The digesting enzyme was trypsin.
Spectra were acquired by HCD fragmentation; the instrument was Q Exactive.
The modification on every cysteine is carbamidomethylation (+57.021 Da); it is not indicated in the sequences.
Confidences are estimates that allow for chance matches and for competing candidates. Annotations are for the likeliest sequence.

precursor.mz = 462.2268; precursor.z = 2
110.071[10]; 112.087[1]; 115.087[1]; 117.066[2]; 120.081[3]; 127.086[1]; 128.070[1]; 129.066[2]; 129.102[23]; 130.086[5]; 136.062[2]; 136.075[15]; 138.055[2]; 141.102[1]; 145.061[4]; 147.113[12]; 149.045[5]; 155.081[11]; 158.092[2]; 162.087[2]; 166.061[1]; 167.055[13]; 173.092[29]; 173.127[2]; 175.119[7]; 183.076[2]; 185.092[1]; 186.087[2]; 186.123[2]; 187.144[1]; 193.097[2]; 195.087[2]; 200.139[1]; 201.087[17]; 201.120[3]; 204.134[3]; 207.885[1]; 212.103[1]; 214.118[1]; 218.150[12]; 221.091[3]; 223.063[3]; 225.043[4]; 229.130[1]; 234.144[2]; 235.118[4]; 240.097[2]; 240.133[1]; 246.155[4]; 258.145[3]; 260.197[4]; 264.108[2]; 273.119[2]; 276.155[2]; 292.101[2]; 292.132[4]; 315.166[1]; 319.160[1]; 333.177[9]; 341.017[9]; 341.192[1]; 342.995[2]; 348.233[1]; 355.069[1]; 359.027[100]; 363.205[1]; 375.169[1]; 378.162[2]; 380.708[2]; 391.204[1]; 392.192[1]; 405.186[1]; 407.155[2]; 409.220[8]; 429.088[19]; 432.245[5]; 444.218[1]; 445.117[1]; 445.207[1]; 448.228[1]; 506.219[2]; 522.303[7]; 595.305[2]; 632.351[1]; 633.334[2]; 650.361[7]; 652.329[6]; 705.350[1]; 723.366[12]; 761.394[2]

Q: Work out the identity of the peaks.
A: 147.11 y1 +K, 218.15 y2 +A, 333.18 y3 +D, 432.25 y4 +V, 595.31 y5 +Y, 652.33 y6 +G, 723.37 y7 +A, 201.09 b2 +AE, 129.10 y1-H2O, 130.09 y1-NH3, 200.14 y2-H2O, 315.17 y3-H2O, 705.35 y7-H2O, 183.08 b2-H2O, 173.09 a2, 136.08 immonium Y

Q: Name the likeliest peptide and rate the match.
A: AEAGYVDAK - confident

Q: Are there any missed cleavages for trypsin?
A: None present.